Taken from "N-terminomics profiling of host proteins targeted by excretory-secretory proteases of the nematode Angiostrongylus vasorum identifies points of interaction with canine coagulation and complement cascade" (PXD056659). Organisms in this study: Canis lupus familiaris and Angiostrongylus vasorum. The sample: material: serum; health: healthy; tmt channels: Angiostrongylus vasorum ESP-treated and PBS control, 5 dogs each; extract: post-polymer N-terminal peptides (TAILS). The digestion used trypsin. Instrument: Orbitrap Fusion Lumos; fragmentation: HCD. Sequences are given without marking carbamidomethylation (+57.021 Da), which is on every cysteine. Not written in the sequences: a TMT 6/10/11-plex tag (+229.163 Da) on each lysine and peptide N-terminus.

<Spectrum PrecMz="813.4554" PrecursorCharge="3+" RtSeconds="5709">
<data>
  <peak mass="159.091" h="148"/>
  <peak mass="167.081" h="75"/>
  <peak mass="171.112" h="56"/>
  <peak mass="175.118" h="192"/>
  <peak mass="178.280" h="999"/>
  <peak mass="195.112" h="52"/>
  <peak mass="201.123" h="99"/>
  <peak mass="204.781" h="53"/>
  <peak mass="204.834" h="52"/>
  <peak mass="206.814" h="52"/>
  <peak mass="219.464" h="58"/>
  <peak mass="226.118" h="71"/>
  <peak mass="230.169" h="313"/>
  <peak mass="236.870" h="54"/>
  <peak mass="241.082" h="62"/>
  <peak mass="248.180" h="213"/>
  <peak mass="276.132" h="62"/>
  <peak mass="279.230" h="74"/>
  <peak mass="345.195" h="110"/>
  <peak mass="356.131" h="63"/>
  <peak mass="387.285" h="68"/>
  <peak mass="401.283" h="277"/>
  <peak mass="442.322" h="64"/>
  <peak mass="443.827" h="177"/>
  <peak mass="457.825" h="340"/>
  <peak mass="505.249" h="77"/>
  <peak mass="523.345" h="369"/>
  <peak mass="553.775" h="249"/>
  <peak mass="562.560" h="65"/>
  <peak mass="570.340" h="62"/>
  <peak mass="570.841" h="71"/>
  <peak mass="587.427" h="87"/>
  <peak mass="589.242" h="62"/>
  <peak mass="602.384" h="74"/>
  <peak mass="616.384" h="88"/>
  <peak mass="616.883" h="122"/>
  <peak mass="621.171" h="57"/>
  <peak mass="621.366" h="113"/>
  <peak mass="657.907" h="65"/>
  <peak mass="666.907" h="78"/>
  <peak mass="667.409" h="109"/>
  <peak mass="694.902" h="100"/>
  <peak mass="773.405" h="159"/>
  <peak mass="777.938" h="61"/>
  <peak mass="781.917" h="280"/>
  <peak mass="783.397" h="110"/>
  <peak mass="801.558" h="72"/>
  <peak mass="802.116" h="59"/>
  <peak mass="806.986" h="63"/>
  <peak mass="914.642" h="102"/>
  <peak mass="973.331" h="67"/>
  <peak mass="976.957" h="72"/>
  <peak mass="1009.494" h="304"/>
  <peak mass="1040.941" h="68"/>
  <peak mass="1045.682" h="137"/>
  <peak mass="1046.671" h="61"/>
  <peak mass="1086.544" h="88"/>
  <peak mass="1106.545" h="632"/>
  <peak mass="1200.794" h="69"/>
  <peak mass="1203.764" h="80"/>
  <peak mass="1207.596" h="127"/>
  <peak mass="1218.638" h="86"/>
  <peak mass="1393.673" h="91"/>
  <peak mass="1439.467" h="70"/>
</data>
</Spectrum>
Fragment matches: 175.12: y1; 783.40: y7; 1009.49: y9; 505.25: y9 2+; 1106.55: y10; 553.78: y10 2+; 1207.60: y11; 1393.67: y12; 587.43: b1; 801.56: b3; 401.28: b3 2+; 914.64: b4; 457.83: b4 2+; 1045.68: b5; 523.35: b5 2+; 616.38: b6 2+; 666.91: b7 2+; 657.91: b7-H2O 2+; 195.11: int. PP; 201.12: int. TV; 159.09: imm W; 230.17: cleaved tag; 616.88: b6 2+ isotope; 667.41: b7 2+ isotope
Call: KITIMWTPPESTVTGYR
Confidence: very strong
Modified residues: only the fixed ones | Chemical formula: C106[13C]8H182N24[15N]2O30S | Calculated mass: 2437.3445 Da | Mass error: -0.1 ppm | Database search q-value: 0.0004